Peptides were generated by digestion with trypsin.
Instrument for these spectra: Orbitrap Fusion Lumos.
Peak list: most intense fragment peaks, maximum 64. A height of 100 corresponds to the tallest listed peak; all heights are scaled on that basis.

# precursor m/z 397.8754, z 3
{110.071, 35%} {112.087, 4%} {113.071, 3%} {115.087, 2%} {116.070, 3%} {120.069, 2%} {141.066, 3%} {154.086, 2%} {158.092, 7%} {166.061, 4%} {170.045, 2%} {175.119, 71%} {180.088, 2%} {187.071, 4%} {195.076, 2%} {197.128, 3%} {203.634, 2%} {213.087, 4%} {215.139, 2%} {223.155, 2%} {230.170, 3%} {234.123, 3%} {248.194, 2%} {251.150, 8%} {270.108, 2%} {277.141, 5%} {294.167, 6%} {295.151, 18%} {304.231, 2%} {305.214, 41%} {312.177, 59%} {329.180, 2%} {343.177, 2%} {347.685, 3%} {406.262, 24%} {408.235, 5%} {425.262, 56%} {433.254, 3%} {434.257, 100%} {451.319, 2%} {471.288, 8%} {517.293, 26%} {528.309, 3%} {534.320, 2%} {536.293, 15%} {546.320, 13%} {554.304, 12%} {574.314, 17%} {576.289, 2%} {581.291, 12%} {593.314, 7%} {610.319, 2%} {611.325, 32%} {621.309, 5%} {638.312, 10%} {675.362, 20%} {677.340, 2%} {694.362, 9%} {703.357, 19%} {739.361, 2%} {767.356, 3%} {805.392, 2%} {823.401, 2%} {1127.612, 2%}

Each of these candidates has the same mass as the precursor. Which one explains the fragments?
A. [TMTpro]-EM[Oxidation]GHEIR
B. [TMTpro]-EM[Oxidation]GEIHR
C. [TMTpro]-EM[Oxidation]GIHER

B. The matched b and y ions number 6 for A, 9 for B and 6 for C.

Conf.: 99%
Fragment annotation: y1 (175.119), y2 (312.177), y3 (425.262), y4 (554.304), y5 (611.325), b1 (434.257), b2 (581.291), b3 (638.312), b4 (767.356), y1-NH3 (158.092), y2-H2O (294.167), y2-NH3 (295.151), y3-NH3 (408.235), y4-H2O (536.293), y5-H2O (593.314), y6-CH4SO (694.362), b2-CH4SO (517.293), b3-CH4SO (574.314), b4-CH4SO (703.357), a1 (406.262), a3 (610.319), a4 (739.361), int(GE) (187.071), int(IH-CO) (223.155), int(IH) (251.150), Imm-H (110.071), Imm-R-NH3 (112.087), cleaved tag (305.214)